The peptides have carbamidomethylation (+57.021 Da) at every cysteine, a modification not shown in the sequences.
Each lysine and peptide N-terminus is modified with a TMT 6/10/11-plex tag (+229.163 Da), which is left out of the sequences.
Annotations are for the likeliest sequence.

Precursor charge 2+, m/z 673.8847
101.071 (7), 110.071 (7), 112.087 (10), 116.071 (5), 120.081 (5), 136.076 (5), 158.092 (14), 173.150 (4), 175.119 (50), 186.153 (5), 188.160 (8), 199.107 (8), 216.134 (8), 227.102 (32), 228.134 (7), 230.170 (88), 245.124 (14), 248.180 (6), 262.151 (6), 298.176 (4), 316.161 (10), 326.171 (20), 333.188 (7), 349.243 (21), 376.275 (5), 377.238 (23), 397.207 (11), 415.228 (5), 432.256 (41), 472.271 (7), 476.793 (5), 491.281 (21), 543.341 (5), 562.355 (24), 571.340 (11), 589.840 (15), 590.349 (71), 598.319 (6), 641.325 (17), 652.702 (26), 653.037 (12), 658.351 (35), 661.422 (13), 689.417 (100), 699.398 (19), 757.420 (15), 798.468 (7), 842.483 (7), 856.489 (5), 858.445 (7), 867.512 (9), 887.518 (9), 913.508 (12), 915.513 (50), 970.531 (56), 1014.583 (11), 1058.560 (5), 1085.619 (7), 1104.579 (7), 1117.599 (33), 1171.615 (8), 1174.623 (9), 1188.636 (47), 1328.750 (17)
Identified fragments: y1 175.119, y2 262.151, y3 333.188, y4 432.256, y6 658.351, y7 757.420, y8 856.489, y9 913.508, y10 970.531, b1 377.238, b3 491.281, b4 590.349, b5 689.417, b7 915.513, b8 1014.583, b9 1085.619, y1-NH3 158.092, y2-NH3 245.124, y3-NH3 316.161, y4-NH3 415.228, y6-NH3 641.325, a1 349.243, a4 562.355, a5 661.422, a7 887.518, internal PE-CO 199.107, internal PE 227.102, internal VPE 326.171, internal PEVA 397.207, imm(R-NH3) 112.087, imm(F) 120.081, intact tag 230.170
Assignment: FGGVVPEVASR
Probability: 99%
Alternatives: none close
Mods: only the fixed ones | Matched intensity: 71% | Bond coverage: 9 of 10 | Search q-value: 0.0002 | Protein's organism: Staphylococcus aureus | Observed mass: 1345.755 Da

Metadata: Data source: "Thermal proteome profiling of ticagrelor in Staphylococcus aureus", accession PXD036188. Species sampled: Staphylococcus aureus. Experimental condition: tmt mix: ticagrelor doses and temperatures (2D thermal proteome profiling). Protein digestion was performed with trypsin. Acquired on Q Exactive.